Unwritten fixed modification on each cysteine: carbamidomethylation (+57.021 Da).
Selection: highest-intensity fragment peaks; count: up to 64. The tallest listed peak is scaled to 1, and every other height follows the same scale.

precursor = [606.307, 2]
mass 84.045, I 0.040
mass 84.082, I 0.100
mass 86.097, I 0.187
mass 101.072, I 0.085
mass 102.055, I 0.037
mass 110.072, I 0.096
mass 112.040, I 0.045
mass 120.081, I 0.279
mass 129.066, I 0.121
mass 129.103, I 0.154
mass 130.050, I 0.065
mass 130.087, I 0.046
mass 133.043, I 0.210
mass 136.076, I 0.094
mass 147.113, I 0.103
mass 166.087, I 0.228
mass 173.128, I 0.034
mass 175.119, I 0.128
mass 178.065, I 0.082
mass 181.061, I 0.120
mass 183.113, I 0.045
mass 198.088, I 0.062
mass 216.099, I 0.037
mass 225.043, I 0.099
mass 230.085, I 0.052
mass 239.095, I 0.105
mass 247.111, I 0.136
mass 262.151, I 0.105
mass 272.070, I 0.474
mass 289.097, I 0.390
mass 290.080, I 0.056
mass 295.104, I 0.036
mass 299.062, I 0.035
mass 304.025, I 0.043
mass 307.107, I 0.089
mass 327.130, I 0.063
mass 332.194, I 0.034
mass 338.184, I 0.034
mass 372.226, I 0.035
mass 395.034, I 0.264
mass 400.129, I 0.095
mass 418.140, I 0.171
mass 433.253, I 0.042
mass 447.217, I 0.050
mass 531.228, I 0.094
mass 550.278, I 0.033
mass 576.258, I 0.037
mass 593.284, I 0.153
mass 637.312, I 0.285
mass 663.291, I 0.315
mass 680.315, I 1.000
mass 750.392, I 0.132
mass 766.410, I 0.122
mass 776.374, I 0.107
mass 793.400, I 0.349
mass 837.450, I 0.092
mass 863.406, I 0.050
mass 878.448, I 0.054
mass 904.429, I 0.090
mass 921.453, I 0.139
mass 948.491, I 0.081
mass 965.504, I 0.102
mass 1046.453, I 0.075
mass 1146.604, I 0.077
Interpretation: VM(+15.99)QAGAAGYLSK [90%]
Modified residues: oxidation on M2 | Calculated mass: 1210.6016 Da | Bond coverage: 4 of 11 | Precursor neutral mass: 1210.599 Da | Order not shown by the fragments: V1-M2, G5-S11
Ion assignments:
imm(Q-NH3): 84.045
imm(K-NH3): 84.082
imm(L/I): 86.097
imm(Q): 101.072
y1-H2O: 129.103
y1-NH3: 130.087
imm(Y): 136.076
y1: 147.113
b2-CH4SO: 183.113
b2: 247.111
y8: 766.410
y9: 837.450
y10: 965.504

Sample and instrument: Species: Enterobacter cloacae. Recorded for this sample: strain: ATCC 23355; material: cell lysate; extract: streptavidin enrichment of click-labelled proteins. The peptides result from digestion with trypsin. MS used: Q Exactive Plus. Peaks come from MaxQuant's processed lists, in which most multiply charged fragments are given as 1+.